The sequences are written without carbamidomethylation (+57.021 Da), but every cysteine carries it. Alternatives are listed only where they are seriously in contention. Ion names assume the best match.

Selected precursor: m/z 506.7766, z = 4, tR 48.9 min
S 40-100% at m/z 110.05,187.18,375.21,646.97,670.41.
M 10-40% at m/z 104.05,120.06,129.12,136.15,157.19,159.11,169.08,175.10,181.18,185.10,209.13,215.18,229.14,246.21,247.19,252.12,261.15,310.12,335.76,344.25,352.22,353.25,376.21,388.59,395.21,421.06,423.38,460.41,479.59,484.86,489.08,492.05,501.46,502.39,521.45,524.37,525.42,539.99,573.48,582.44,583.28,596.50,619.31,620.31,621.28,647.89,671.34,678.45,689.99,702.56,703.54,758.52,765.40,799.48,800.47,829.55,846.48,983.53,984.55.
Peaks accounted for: {"Imm-M": 104.05, "Imm-H": 110.05, "y1": 175.10, "a2": 187.18, "b2": 215.18, "y2-NH3": 229.14, "y2": 246.21, "b3": 352.22, "b3 13C": 353.25, "y3": 375.21, "y3 13C": 376.21, "y7++ or a4": 395.21, "b10++": 521.45, "b5": 524.37, "b5 13C": 525.42, "y5": 619.31, "b13++": 646.97, "b7": 678.45, "y13++": 702.56, "b14++": 703.54, "y8": 846.48, "y9": 983.53}
Rank 1: TLHATPGILHHGGILMEAR [secure]
PTMs: none | Molecular formula: C89H146N28O24S | Monoisotopic mass: 2023.0785 Da | Intensity explained: 46% | Order not fixed by the main ion series: T1-L2, A4-T5, I8-H10, L15-M16

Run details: The sample originates from Mus musculus. The enzyme used for digestion was trypsin. Fragments were measured at unit resolution, so match them within 0.5 m/z.